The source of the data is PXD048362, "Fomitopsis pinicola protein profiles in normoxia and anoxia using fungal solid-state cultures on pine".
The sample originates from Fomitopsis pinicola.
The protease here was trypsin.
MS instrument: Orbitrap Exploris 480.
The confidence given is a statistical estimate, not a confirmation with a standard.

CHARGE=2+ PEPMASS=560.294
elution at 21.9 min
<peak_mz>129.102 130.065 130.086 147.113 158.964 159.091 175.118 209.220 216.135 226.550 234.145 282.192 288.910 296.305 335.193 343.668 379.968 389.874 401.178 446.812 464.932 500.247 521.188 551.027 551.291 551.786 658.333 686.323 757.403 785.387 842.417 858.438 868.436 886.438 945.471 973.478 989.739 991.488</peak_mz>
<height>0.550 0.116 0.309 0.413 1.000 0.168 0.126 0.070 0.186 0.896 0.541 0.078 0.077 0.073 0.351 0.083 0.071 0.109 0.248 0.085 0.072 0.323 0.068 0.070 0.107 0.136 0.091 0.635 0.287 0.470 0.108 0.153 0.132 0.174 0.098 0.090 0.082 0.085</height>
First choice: REDVWVTSK
P(correct): 0.99
Alternatives: none
Modifications: none
Molecular formula: C49H78N14O16
Explained intensity: 62%
Cleavages seen: 6 of 8
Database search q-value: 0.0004
Stretches of unproven order: R1-D3
Peak annotations:
m/z 147.113: y(1)
m/z 234.145: y(2)
m/z 335.193: y(3)
m/z 401.178: b(3)
m/z 500.247: b(4)
m/z 686.323: b(5)
m/z 343.668: b(5)++
m/z 785.387: b(6)
m/z 886.438: b(7)
m/z 973.478: b(8)
m/z 129.102: y(1)-H2O
m/z 130.086: y(1)-NH3
m/z 216.135: y(2)-H2O
m/z 945.471: y(8)-H2O
m/z 868.436: b(7)-H2O
m/z 658.333: a(5)
m/z 757.403: a(6)
m/z 551.291: precursor-H2O++
m/z 551.786: precursor-NH3++
m/z 159.091: imm(W)